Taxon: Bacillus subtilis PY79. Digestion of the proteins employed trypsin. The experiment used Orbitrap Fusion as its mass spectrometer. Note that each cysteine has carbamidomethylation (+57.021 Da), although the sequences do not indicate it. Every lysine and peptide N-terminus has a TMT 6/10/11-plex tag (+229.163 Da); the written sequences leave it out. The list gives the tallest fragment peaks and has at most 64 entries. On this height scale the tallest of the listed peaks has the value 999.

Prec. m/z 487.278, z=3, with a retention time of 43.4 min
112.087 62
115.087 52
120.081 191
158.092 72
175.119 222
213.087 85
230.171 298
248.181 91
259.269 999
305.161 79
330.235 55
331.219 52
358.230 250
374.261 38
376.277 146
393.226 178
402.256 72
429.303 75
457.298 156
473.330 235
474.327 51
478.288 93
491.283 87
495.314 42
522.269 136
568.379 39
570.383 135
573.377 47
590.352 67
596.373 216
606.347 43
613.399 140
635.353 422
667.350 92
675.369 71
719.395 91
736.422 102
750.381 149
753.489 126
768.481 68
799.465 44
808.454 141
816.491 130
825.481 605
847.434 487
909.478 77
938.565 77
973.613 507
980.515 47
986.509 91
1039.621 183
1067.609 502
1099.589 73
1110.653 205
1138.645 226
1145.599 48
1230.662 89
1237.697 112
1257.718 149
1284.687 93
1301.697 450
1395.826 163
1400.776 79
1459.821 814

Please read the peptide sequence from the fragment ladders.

Precursor record: m/z 487.278 | charge 3+ | neutral mass 1458.812 Da.

For the y series, read from the C-terminus and start from water plus a proton (19.018):
y1 175.119: +156.101 = R
y3 393.226: +218.107 = maybe A + F; order not shown
y4 522.269: +129.043 = E
y5 635.353: +113.084 = L/I
y6 750.381: +115.028 = D
y7 847.434: +97.053 = P
Gap from the last y ion to MH+: 612.39 = an unresolved gap

b series, read from the N-terminus, beginning at a proton (1.007):
b ion 358.230: +357.223 = maybe Q, or A + G, after taking off the terminal +229.16; order not shown
b ion 457.298: +99.068 = V
b ion 613.399: +156.101 = R
b ion 825.481: +212.082 = maybe D + P; order not shown
b ion 938.565: +113.084 = L/I
b ion 1067.609: +129.044 = E
b ion 1138.645: +71.036 = A
MH+ - H2O - last b ion: 303.16 = maybe F + R; order not shown

The complement of y 175.119 lies 147.06 from b 1138.645: F

From these steps alone: [357.223 Da]VRPDLEAFR. Each L may be isoleucine.

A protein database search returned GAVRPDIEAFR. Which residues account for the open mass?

357.223 Da is [+229.1629]-GA, whose residues add up to 357.222.
Its calculated mass is 1458.815 Da, and the precursor gives 1458.812.

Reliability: 99%
Interpreted peaks: 112.087 imm R-NH3; 120.081 imm F; 158.092 y1-NH3; 175.119 y1; 213.087 PD internal; 230.171 whole tag; 305.161 y2-NH3; 330.235 a2; 358.230 b2; 393.226 y3; 429.303 a3; 457.298 b3; 522.269 y4; 596.373 b4-NH3; 613.399 b4; 635.353 y5; 750.381 y6; 808.454 b6-NH3; 825.481 b6; 847.434 y7; 938.565 b7; 986.509 y8-NH3; 1067.609 b8; 1110.653 a9; 1138.645 b9; 1459.821 prec